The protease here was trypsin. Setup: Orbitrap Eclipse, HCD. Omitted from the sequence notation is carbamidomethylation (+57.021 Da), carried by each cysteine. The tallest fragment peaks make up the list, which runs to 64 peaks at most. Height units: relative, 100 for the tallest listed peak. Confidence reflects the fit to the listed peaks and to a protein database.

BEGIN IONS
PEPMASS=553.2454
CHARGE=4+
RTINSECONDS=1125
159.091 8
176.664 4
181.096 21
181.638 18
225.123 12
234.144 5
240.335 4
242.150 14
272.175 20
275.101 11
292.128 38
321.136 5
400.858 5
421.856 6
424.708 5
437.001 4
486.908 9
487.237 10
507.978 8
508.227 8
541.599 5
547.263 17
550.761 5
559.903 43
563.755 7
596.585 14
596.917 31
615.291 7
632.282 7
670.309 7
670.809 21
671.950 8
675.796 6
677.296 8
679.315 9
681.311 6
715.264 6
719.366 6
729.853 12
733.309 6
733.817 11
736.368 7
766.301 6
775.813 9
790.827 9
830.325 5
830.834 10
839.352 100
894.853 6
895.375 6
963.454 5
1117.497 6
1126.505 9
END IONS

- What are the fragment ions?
  234.144 is y2, 719.366 is y6, 424.708 is y7++, 1126.505 is y9, 563.755 is y9++, 632.282 is y10++, 421.856 is y10+++, 675.796 is y11++, 733.309 is y12++, 790.827 is y13++, 839.352 is y14++, 559.903 is y14+++, 292.128 is b2, 830.834 is y14-NH3++, 275.101 is b2-NH3, 242.150 is int QL, 715.264 is int PDDSHY

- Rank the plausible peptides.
  YQLQPDDSHYDEEREASK (very strong)

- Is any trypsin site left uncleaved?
  It contains 1, located after R14.

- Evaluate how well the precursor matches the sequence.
  Error -1.6 ppm vs. calculated m/z 553.2463.

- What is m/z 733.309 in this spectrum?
  For m/z 733.309, the assignment is y12++: the last 12 residues (DSHYDEEREASK), charge 2+.

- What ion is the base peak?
  Ion y14++ is the peak at m/z 839.352: the last 14 residues (PDDSHYDEEREASK), charge 2+.